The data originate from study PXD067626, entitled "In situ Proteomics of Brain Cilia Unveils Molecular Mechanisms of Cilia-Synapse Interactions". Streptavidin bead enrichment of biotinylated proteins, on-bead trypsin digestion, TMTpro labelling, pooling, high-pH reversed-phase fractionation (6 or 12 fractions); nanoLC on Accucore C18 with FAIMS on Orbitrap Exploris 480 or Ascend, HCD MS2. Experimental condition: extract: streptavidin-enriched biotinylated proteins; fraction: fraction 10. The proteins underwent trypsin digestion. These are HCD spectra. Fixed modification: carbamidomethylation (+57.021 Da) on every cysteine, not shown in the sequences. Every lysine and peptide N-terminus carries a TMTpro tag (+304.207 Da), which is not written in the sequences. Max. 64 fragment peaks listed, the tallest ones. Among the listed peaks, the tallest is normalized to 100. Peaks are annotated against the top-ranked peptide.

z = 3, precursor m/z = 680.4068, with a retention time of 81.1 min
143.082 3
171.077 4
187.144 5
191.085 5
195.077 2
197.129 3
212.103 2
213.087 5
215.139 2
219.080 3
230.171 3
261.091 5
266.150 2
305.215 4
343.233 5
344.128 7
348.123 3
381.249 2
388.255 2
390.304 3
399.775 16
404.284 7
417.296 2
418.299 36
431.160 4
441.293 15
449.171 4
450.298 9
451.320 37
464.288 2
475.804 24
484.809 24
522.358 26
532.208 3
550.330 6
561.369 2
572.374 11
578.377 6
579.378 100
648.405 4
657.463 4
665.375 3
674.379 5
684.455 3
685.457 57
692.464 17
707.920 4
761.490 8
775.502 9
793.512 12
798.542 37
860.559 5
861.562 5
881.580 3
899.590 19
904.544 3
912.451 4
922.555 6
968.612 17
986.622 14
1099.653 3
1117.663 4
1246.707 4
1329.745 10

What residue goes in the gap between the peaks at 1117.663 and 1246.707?
The spacing of 129.044 matches glutamate (E), whose residue mass is 129.043.

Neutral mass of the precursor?
Evaluating 3 × (m/z − 1.00728) gives 2038.199 Da.

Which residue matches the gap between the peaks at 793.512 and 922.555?
With a residue mass of 129.043, glutamate (E) matches the gap of 129.043.

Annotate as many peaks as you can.
- internal IT-CO, 187.144
- internal SM-CO, 191.085
- internal IT-H2O, 197.129
- internal IT, 215.139
- internal SM, 219.080
- internal ME, 261.091
- cleaved tag, 305.215
- internal SME, 348.123
- internal PGLI, 381.249
- y5-H2O^2, 388.255
- a1, 390.304
- b1, 418.299
- internal TSME, 449.171
- y1, 451.320
- y2, 522.358
- y3-H2O, 561.369
- b3, 572.374
- y3, 579.378
- a4, 657.463
- b4, 685.457
- y4, 692.464
- y5-H2O, 775.502
- y5, 793.512
- b5, 798.542
- b6-H2O, 881.580
- b6, 899.590
- y6-H2O, 904.544
- y6, 922.555
- b7-H2O, 968.612
- b7, 986.622
- b8-H2O, 1099.653
- b8, 1117.663
- b9, 1246.707
- b10-H2O, 1329.745

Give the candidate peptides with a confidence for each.
LPGLITSMETIGAK
Posterior probability: 99%

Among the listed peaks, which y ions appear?
y1, y2, y3, y4, y5 and y6.